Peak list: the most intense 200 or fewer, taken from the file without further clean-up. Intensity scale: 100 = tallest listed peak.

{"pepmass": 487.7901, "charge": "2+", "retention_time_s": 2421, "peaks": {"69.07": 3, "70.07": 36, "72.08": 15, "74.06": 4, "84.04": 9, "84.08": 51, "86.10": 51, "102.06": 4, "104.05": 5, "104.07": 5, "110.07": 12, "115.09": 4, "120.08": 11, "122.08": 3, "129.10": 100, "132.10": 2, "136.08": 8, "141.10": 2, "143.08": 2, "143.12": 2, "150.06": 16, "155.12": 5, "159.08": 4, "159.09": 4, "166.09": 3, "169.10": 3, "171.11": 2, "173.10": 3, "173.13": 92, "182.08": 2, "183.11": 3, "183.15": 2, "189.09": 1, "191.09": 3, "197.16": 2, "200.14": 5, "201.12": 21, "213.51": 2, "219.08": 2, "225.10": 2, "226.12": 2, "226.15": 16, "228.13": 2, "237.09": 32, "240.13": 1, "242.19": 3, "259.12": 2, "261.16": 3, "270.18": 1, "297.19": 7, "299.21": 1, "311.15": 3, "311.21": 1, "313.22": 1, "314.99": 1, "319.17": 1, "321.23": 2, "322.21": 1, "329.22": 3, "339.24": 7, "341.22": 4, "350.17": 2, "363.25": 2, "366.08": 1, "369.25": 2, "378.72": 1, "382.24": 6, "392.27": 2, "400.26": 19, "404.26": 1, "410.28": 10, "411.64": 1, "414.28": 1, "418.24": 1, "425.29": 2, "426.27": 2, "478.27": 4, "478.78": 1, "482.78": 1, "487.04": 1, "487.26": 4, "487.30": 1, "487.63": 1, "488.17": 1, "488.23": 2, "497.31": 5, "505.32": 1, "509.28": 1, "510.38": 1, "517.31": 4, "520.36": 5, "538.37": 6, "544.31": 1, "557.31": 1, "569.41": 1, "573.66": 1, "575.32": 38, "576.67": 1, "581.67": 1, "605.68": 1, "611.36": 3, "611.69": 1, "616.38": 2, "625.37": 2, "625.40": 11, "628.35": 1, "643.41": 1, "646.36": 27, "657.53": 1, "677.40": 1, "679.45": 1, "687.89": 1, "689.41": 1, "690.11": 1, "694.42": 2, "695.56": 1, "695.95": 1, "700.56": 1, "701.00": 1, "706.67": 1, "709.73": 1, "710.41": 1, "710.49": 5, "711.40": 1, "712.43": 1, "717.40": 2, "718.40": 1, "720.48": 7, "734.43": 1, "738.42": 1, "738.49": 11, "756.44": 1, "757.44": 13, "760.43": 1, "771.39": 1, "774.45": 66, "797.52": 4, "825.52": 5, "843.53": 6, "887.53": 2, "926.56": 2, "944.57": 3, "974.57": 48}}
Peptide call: SIKAPKISM
How sure: 99%
PTMs: none
Molecular formula: C43H79N11O12S
Mass error: +2.7 ppm
Organism: Homo sapiens
Precursor neutral mass: 973.566 Da
Order not fixed by the main ion series: none
Fragment ions:
m/z 70.07: immonium P
m/z 84.08: immonium K-NH3
m/z 86.10: immonium L/I
m/z 104.05: immonium M
m/z 141.10: internal-AP-CO
m/z 150.06: y1
m/z 169.10: internal-AP
m/z 173.13: a2
m/z 183.11: b2-H2O
m/z 200.14: internal-KA
m/z 201.12: b2
m/z 219.08: y2-H2O
m/z 226.15: internal-PK
m/z 237.09: y2
m/z 242.19: internal-IK
m/z 297.19: internal-KAP
m/z 311.21: b3-H2O
m/z 313.22: internal-IKA
m/z 329.22: b3
m/z 339.24: internal-PKI
m/z 350.17: y3
m/z 378.72: y7-H2O^2
m/z 382.24: b4-H2O
m/z 400.26: b4
m/z 404.26: b8-H2O^2
m/z 410.28: internal-IKAP
m/z 425.29: internal-KAPK
m/z 426.27: internal-PKIS
m/z 478.27: y4
m/z 478.78: precursor-H2O^2
m/z 497.31: b5
m/z 557.31: y5-H2O
m/z 575.32: y5
m/z 625.40: b6
m/z 628.35: y6-H2O
m/z 646.36: y6
m/z 710.49: a7
m/z 720.48: b7-H2O
m/z 738.49: b7
m/z 756.44: y7-H2O
m/z 774.45: y7
m/z 797.52: a8
m/z 825.52: b8
m/z 887.53: y8
m/z 974.57: precursor

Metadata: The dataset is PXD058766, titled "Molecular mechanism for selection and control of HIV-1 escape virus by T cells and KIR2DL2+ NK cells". Species in the dataset: Homo sapiens and Human immunodeficiency virus 1. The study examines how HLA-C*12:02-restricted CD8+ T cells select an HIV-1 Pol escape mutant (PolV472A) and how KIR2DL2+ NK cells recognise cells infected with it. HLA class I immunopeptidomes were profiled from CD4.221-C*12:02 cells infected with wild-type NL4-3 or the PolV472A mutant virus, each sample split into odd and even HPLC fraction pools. Recorded for this sample: strain: CD4.221-C*12:02; material: B lymphoblastoid cells; treatment: HIV-1 NL4-3 PolV472A infection; genotype: virus Pol V472A mutant; time: 3 days post infection; extract: HLA class I peptides (W6/32 immunoprecipitation); fraction: even fraction pool. Peptides analyzed as is, no protease digest. These spectra were measured on Q Exactive HF.